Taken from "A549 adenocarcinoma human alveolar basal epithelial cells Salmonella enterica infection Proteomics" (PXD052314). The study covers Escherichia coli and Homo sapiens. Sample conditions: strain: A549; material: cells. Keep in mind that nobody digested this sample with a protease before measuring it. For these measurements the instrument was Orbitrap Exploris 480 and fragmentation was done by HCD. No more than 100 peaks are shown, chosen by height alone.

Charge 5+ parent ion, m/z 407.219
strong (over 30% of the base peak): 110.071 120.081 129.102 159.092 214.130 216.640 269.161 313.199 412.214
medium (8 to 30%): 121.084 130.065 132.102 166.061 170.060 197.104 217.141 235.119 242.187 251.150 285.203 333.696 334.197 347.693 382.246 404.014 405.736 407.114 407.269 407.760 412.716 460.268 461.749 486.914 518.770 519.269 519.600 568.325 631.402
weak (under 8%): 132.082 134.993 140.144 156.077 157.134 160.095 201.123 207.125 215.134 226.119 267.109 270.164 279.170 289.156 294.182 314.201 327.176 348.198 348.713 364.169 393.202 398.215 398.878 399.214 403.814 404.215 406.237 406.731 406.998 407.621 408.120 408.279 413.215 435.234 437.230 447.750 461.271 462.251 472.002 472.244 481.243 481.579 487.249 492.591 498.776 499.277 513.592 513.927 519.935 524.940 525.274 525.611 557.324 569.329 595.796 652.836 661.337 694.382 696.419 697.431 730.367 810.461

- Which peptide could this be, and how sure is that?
  GRVFPHEVNWNKWIHL (prob. 0.99)

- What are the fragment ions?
  110.071 (H immonium), 120.081 (F immonium), 121.084 (F immonium iso1), 132.102 (y1), 159.092 (W immonium), 160.095 (W immonium iso1), 197.104 (b2-NH3), 207.125 (int PH-CO), 214.130 (b2), 215.134 (b2 iso1), 235.119 (int PH), 251.150 (y2-H2O), 267.109 (int HE), 269.161 (y2), 270.164 (y2 iso1), 285.203 (a3), 313.199 (b3), 314.201 (b3 iso1), 347.693 (b6++), 348.198 (b6++ iso1), 348.713 (y5++), 382.246 (y3), 403.814 (precursor-NH3^5), 404.014 (precursor-NH3^5 iso1), 404.215 (precursor-NH3^5 iso2), 412.214 (b7++), 412.716 (b7++ iso1), 413.215 (b7++ iso2), 437.230 (int WIH), 460.268 (b4), 461.271 (b4 iso1), 461.749 (b8++), 462.251 (b8++ iso1), 492.591 (y11+++), 498.776 (y7++), 499.277 (y7++ iso1), 518.770 (b9++), 524.940 (y12+++), 525.274 (y12+++ iso1), 525.611 (y12+++ iso2), 557.324 (b5), 568.325 (y4), 569.329 (y4 iso1), 661.337 (y10-NH3++), 694.382 (b6), 696.419 (y5), 810.461 (y6)

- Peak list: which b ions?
  b2, b3, b4, b5, b6, b7, b8 and b9.

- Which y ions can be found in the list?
  y1, y2, y3, y4, y5, y6, y7, y11 and y12.

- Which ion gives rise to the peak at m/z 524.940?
  m/z 524.940 is labelled y12+++, which refers to the last 12 residues (PHEVNWNKWIHL), charge 3+.